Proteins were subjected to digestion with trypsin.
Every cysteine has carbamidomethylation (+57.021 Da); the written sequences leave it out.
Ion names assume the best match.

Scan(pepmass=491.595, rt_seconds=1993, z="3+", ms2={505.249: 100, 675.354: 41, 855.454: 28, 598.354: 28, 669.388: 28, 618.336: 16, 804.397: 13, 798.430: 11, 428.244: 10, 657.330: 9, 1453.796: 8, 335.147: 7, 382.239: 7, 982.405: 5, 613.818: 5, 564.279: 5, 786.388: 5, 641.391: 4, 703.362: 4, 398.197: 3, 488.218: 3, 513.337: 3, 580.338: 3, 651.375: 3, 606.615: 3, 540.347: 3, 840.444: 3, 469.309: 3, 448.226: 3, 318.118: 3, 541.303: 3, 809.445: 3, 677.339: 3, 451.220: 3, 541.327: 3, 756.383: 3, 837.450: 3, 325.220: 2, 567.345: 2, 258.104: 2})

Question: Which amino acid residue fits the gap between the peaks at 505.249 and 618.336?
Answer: Taking the difference yields 113.087, in agreement with leucine or isoleucine (L/I), residue mass 113.084.

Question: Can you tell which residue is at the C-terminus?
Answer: Arginine, written R.

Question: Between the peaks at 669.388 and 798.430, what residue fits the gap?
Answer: A difference of 129.042 is observed; it matches glutamate (E), residue mass 129.043.

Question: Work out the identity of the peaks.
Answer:
* 335.147 = y2
* 448.226 = y3
* 505.249 = y4
* 618.336 = y5
* 675.354 = y6
* 804.397 = y7
* 428.244 = b4
* 541.327 = b5
* 598.354 = b6
* 669.388 = b7
* 798.430 = b8
* 855.454 = b9
* 318.118 = y2-NH3
* 488.218 = y4-NH3
* 786.388 = y7-H2O
* 580.338 = b6-H2O
* 651.375 = b7-H2O
* 837.450 = b9-H2O
* 513.337 = a5
* 641.391 = a7
* 258.104 = int. GAE

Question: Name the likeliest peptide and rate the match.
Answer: {"KAVELGAEGIGLCR": "99%"}

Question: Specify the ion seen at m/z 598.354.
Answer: The ion observed at m/z 598.354 is b6. It represents the first 6 residues (KAVELG), charge 1+.